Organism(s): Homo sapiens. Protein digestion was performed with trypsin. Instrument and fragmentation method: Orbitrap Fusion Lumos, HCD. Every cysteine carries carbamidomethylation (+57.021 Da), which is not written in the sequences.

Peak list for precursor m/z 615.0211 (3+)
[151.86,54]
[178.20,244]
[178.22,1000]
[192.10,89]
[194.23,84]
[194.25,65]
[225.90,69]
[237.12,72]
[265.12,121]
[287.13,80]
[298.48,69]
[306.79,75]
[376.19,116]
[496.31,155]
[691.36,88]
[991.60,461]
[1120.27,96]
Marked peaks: 237.12 a(2), 265.12 b(2), 496.31 y(8)^2, 691.36 b(11)-H2O^2, 991.60 y(8)
Shortlist:
1. YTLDFLVPAK[GG]HLLAK (0.55)
2. YTLDFLVPAKHLLAK[GG] (0.05)
Localization is not certain.
Observed mass: 1842.041 Da